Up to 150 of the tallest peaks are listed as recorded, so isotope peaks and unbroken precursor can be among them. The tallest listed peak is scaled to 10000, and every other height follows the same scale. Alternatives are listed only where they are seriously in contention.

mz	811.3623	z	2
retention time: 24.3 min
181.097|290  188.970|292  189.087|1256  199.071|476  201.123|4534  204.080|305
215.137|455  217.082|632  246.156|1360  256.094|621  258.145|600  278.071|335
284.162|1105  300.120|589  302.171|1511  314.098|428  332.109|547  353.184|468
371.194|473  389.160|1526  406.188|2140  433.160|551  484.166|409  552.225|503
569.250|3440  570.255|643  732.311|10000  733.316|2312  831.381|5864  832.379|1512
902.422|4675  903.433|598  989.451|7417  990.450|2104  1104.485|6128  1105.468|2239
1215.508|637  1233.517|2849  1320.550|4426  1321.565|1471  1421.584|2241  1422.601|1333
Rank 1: SLTSEDSAVYYC[Carbamidomethyl]AR
Est. probability: 99%
PTMs: carbamidomethylation on C12
Molecular formula: C68H104N18O26S
Intensity explained: 90%
Order taken from the database: S1-L2, A13-R14
Marked peaks: 189.087 int TS, 199.071 int SE-H2O, 201.123 b2, 215.137 int LT, 217.082 int SE, 246.156 y2, 258.145 int SAV, 284.162 b3-H2O, 302.171 b3, 314.098 int SED-H2O, 332.109 int SED, 371.194 b4-H2O, 389.160 y3-NH3, 406.188 y3, 433.160 int TSED, 552.225 y4-NH3, 569.250 y4, 570.255 y4 M+1, 732.311 y5, 733.316 y5 M+1, 831.381 y6, 832.379 y6 M+1, 902.422 y7, 903.433 y7 M+1, 989.451 y8, 990.450 y8 M+1, 1104.485 y9, 1215.508 y10-H2O, 1233.517 y10, 1320.550 y11, 1421.584 y12

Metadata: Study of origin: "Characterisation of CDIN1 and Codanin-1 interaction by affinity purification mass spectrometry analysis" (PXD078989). Taxon: Homo sapiens. For digestion, trypsin was used. Spectra were recorded on Q Exactive using HCD fragmentation.